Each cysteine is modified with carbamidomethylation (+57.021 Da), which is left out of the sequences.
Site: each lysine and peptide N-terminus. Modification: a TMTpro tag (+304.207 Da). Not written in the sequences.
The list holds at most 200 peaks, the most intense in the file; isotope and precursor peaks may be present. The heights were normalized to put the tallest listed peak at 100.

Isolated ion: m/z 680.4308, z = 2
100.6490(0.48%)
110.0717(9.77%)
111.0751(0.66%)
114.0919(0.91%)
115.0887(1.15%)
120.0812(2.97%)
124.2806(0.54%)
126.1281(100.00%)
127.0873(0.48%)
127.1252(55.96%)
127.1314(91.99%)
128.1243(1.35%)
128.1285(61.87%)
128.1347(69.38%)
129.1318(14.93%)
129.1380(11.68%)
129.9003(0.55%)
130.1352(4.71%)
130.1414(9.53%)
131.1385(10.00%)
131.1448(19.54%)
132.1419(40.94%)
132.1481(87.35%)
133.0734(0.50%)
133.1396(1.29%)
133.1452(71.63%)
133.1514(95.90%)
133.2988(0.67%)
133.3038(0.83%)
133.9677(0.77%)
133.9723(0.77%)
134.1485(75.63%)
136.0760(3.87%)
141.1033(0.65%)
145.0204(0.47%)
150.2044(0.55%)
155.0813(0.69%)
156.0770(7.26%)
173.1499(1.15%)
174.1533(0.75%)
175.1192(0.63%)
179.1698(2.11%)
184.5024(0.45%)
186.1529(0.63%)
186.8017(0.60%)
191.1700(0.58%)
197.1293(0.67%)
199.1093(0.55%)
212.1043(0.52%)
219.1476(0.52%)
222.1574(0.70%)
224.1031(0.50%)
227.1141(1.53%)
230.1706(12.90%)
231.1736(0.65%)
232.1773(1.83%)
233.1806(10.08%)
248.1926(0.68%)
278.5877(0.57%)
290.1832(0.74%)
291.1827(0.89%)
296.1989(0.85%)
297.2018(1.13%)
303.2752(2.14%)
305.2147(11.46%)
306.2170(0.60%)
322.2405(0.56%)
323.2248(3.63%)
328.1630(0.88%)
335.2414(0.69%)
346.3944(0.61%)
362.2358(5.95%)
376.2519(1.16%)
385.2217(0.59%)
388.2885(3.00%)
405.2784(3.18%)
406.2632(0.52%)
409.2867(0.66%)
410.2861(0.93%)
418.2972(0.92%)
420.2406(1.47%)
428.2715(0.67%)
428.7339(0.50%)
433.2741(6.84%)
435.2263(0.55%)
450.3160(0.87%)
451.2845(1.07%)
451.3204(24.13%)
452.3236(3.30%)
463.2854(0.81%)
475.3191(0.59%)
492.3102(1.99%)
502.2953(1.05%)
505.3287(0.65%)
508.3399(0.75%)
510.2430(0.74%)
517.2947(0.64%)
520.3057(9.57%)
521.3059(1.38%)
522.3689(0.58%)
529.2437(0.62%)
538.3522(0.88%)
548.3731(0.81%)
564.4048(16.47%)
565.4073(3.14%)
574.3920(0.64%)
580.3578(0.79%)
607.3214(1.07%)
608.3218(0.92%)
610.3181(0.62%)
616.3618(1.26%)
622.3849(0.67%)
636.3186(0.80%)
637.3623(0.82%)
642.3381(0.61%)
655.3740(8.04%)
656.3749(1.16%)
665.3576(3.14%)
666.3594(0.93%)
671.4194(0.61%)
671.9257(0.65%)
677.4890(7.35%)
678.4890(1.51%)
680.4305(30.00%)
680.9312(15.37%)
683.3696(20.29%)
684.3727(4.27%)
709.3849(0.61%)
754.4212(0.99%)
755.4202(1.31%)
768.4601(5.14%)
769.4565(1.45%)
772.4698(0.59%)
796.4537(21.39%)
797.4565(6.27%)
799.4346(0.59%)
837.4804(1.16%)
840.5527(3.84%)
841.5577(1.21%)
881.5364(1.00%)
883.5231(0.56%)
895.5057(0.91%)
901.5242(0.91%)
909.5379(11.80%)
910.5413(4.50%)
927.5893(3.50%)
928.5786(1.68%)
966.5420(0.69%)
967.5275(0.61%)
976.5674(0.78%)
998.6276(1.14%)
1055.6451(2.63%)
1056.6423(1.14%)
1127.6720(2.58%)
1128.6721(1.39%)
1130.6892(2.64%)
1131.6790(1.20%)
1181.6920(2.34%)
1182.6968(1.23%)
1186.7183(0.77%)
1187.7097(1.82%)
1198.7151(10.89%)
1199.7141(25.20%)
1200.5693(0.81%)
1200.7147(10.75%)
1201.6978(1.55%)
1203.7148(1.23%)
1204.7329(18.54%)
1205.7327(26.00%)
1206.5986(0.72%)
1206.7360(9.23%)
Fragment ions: 126.1281: tag reporter, 127.1252: tag reporter, 127.1314: tag reporter, 128.1243: tag reporter, 128.1285: tag reporter, 128.1347: tag reporter, 129.1318: tag reporter, 129.1380: tag reporter, 130.1352: tag reporter, 130.1414: tag reporter, 131.1385: tag reporter, 131.1448: tag reporter, 132.1419: tag reporter, 132.1481: tag reporter, 133.1396: tag reporter, 133.1452: tag reporter, 133.1514: tag reporter, 134.1485: tag reporter, 136.0760: imm(Y), 305.2147: cleaved tag, 306.2170: cleaved tag isotope, 362.2358: b1, 405.2784: a2, 433.2741: b2, 435.2263: int(ASYI), 451.3204: y1, 452.3236: y1 isotope, 492.3102: a3, 502.2953: b3-H2O, 520.3057: b3, 521.3059: b3 isotope, 564.4048: y2, 565.4073: y2 isotope, 655.3740: a4, 656.3749: a4 isotope, 665.3576: b4-H2O, 666.3594: b4-H2O isotope, 671.4194: parent-H2O^2+, 671.9257: parent-H2O^2+ isotope, 677.4890: y3, 678.4890: y3 isotope, 680.4305: parent^2+, 680.9312: parent^2+ isotope, 683.3696: b4, 684.3727: b4 isotope, 768.4601: a5, 769.4565: a5 isotope, 796.4537: b5, 797.4565: b5 isotope, 840.5527: y4, 841.5577: y4 isotope, 909.5379: b6, 910.5413: b6 isotope, 927.5893: y5, 998.6276: y6
Suggested sequence: GASYILK (99%)
Modified residues: only the fixed ones; Molecular formula: C51[13C]14H108N10[15N]4O16; Monoisotopic mass: 1358.8419 Da; Share of listed intensity explained: 81%; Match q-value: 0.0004; Measured neutral mass: 1358.847 Da

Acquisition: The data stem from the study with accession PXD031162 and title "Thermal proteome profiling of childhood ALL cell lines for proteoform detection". The sample originates from Homo sapiens. Conditions of this sample: material: cells; health: childhood B cell precursor acute lymphoblastic leukemia; extract: soluble protein after heat treatment; fraction: 55. Proteins were cut into peptides with trypsin. MS2 spectra: HCD, acquired on Q Exactive HF.